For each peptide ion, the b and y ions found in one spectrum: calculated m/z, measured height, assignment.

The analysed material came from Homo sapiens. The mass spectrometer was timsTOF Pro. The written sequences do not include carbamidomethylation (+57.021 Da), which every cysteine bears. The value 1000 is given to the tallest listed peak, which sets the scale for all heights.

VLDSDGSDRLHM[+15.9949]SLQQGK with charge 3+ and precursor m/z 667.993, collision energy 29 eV
328.187 / 406 = b3
473.217 / 1000 = b9(2+)
530.246 / 424 = b5
573.336 / 353 = y5
598.289 / 364 = b11(2+)
607.327 / 343 = y10(2+)
660.367 / 332 = y6
671.806 / 364 = b12(2+)
708.357 / 470 = y12(2+)
736.867 / 495 = y13(2+)
794.381 / 297 = y14(2+)
807.403 / 145 = y7
837.897 / 251 = y15(2+)
895.410 / 279 = y16(2+)
945.427 / 219 = b9
951.952 / 367 = y17(2+)

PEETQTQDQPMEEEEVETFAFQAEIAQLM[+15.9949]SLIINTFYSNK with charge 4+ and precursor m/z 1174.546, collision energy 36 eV
658.320 / 578 = y5
686.299 / 892 = b6
873.410 / 500 = y7
929.385 / 1000 = b8
986.494 / 843 = y8
1057.443 / 774 = b9
1299.694 / 814 = y11

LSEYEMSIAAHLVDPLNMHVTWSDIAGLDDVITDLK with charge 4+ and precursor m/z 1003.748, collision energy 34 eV
330.166 / 554 = b3
375.224 / 1000 = y3
476.271 / 686 = y4
516.285 / 958 = y9(2+)
589.356 / 579 = y5
803.451 / 273 = y7
918.478 / 455 = y8
999.513 / 529 = y18(2+)
1088.583 / 149 = y10
1159.620 / 83 = y11
1491.212 / 372 = b27(2+)

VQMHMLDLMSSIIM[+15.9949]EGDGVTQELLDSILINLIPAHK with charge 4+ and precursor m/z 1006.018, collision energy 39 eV
284.172 / 403 = y2
355.209 / 407 = y3
452.262 / 1000 = y4
453.282 / 412 = y8(2+)
565.346 / 313 = y5
566.366 / 460 = y10(2+)
637.291 / 412 = b11(2+)
678.430 / 403 = y6
750.375 / 460 = b13(2+)
792.473 / 270 = y7
823.892 / 393 = b14(2+)
845.001 / 246 = y15(2+)
888.414 / 455 = b15(2+)
905.557 / 280 = y8
959.554 / 43 = y17(2+)
1018.641 / 412 = y9
1037.599 / 322 = y19(2+)
1052.483 / 474 = b19(2+)
1095.112 / 379 = y20(2+)
1099.510 / 261 = b9
1123.623 / 559 = y21(2+)
1188.145 / 171 = y22(2+)
1261.662 / 355 = y23(2+)
1273.574 / 228 = b11
1318.204 / 502 = y24(2+)
1499.742 / 52 = b13

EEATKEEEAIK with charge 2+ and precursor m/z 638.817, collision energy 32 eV
331.234 / 773 = y3
431.177 / 734 = b4
460.277 / 838 = y4
559.272 / 442 = b5
589.319 / 351 = y5
688.315 / 513 = b6
718.362 / 390 = y6
817.357 / 669 = b7
846.457 / 1000 = y7
946.400 / 240 = b8
947.504 / 266 = y8
1017.437 / 266 = b9
1018.542 / 260 = y9

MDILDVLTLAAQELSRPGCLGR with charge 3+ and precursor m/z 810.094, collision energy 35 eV
247.075 / 944 = b2
360.159 / 460 = b3
451.735 / 1000 = y8(2+)
562.277 / 793 = y5
687.338 / 548 = b6
871.473 / 651 = y16(2+)

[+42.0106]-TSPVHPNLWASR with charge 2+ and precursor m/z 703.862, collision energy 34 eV
231.098 / 983 = b2
328.150 / 898 = b3
427.219 / 1000 = b4
746.394 / 636 = y6
980.506 / 542 = y8
1079.574 / 508 = y9

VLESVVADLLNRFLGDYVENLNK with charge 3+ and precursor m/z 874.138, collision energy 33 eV
342.202 / 937 = b3
374.240 / 726 = y3
488.283 / 1000 = y4
528.303 / 789 = b5
627.371 / 718 = b6
655.377 / 599 = b12(2+)
847.947 / 838 = y14(2+)
1047.055 / 63 = y18(2+)

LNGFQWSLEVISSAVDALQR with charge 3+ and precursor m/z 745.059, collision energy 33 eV
560.283 / 1000 = b5
602.326 / 829 = y5
701.394 / 771 = y6
772.431 / 609 = y7
859.463 / 685 = y8
946.478 / 876 = b8
1158.648 / 410 = y11

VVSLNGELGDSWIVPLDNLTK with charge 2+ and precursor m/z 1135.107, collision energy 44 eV
361.245 / 807 = y3
513.303 / 437 = b5
590.314 / 798 = y5
699.367 / 756 = b7
703.398 / 294 = y6
800.451 / 849 = y7
812.451 / 597 = b8
869.473 / 714 = b9
899.520 / 1000 = y8
984.500 / 538 = b10
1012.604 / 479 = y9
1285.715 / 513 = y11
1370.695 / 378 = b13
1469.763 / 428 = b14

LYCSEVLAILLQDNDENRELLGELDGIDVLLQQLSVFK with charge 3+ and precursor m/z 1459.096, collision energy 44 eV
480.282 / 595 = y4
593.366 / 1000 = y5
721.424 / 684 = y6
1049.534 / 456 = b9
1275.702 / 114 = b11

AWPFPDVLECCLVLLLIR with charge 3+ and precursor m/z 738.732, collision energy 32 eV
355.176 / 897 = b3
401.287 / 404 = y3
500.323 / 814 = y8(2+)
502.245 / 660 = b4
514.371 / 333 = y4
627.455 / 1000 = y5
714.325 / 365 = b6
726.524 / 750 = y6
813.393 / 417 = b7
839.608 / 404 = y7
856.976 / 731 = y14(2+)
926.477 / 449 = b8
930.510 / 417 = y15(2+)
979.036 / 449 = y16(2+)
999.638 / 269 = y8
1055.520 / 769 = b9

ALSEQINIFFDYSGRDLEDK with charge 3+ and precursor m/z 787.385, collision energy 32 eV
272.160 / 387 = b3
391.182 / 392 = y3
401.203 / 124 = b4
460.228 / 1000 = y8(2+)
504.266 / 454 = y4
529.262 / 330 = b5
541.759 / 675 = y9(2+)
599.273 / 454 = y10(2+)
642.346 / 670 = b6
746.341 / 608 = y12(2+)
756.389 / 232 = b7
775.394 / 387 = y6
859.905 / 691 = y14(2+)
869.473 / 309 = b8
916.447 / 691 = y15(2+)
919.448 / 433 = y8
980.476 / 557 = y16(2+)
1016.541 / 299 = b9
1044.997 / 459 = y17(2+)
1082.511 / 253 = y9
1088.513 / 789 = y18(2+)
1197.538 / 232 = y10
1604.759 / 46 = y13